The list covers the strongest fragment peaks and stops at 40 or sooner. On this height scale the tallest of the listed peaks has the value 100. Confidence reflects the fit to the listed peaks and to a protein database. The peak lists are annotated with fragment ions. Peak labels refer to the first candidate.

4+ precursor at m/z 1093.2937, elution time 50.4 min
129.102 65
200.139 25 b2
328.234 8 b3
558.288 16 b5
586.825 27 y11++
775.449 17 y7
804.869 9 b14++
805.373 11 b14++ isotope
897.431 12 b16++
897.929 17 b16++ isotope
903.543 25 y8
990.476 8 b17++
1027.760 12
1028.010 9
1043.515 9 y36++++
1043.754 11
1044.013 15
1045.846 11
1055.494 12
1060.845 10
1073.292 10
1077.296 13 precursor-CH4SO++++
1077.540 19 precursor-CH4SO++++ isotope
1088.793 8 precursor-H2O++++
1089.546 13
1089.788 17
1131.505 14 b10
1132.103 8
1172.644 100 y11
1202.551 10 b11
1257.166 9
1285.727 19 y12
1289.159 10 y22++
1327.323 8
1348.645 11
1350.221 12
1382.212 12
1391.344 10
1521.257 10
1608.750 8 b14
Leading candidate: AKKDDTDDEIAKYDGKWEVEEM[Oxidation]KESKLPGDKGLVLMSR
Estimated confidence: probable, 90%
PTMs: oxidation on M22
Chemical formula: C188H305N49O66S2
Calculated monoisotopic mass: 4369.1458 Da
Mass error: -0.0 ppm
Species: Homo sapiens

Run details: The sample analysed here came from Homo sapiens. Experimental condition: clinical group: histologically normal; time: fetal; material: ovary; extract: basic reversed-phase peptide fractionation; method: basic reversed-phase fractionation, LTQ Orbitrap Elite; fraction: 10. Digestion: trypsin. Fragmentation type: HCD.